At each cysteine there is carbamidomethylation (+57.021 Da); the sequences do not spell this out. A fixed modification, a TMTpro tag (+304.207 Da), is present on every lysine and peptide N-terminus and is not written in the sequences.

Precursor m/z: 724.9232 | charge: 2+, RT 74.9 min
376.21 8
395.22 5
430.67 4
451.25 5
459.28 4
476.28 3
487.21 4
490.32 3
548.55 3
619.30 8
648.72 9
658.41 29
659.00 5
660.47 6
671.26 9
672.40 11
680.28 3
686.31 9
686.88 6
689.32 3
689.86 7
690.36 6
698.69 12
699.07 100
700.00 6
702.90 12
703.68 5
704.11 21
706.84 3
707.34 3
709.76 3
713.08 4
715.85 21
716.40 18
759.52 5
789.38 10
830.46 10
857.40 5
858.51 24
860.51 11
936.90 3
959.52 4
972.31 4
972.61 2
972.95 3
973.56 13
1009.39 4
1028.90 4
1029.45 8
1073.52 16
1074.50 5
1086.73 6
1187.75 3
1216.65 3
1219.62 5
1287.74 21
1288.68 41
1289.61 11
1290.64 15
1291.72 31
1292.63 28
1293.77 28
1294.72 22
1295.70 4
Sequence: ANEAVAILTSR - 99%
Calculated monoisotopic mass: 1447.8319 Da
Bond coverage: 9 of 10
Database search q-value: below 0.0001
Organism: Streptomyces formicae
Measured neutral mass: 1447.832 Da
Labelled peaks:
376.21 8 b1
395.22 5 n/a
430.67 4 n/a
451.25 5 n/a
459.28 4 y4-NH3
476.28 3 y4
487.21 4 n/a
490.32 3 b2
548.55 3 n/a
619.30 8 b3
648.72 9 n/a
658.41 29 n/a
659.00 5 n/a
660.47 6 y6
671.26 9 n/a
672.40 11 b4-H2O
680.28 3 n/a
686.31 9 n/a
686.88 6 n/a
689.32 3 n/a
689.86 7 n/a
690.36 6 b4
698.69 12 n/a
699.07 100 n/a
700.00 6 n/a
702.90 12 n/a
703.68 5 n/a
704.11 21 n/a
706.84 3 n/a
707.34 3 n/a
709.76 3 n/a
713.08 4 n/a
715.85 21 prec-H2O(2+)
716.40 18 n/a
759.52 5 y7
789.38 10 b5
830.46 10 y8
857.40 5 n/a
858.51 24 n/a
860.51 11 b6
936.90 3 n/a
959.52 4 y9
972.31 4 n/a
972.61 2 n/a
972.95 3 n/a
973.56 13 b7
1009.39 4 n/a
1028.90 4 n/a
1029.45 8 n/a
1073.52 16 y10
1074.50 5 y10 13C
1086.73 6 b8
1187.75 3 b9
1216.65 3 n/a
1219.62 5 n/a
1287.74 21 n/a
1288.68 41 n/a
1289.61 11 n/a
1290.64 15 n/a
1291.72 31 n/a
1292.63 28 n/a
1293.77 28 n/a
1294.72 22 n/a
1295.70 4 n/a

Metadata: The sample originates from Streptomyces formicae. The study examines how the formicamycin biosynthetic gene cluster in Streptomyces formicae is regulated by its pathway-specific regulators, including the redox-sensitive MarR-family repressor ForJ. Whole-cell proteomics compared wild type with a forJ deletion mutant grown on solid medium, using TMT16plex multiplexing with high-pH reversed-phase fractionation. Protease used: trypsin. MS/MS on Orbitrap Eclipse, fragmentation by CID. Low-resolution MS/MS; allow 0.5 m/z on fragment masses.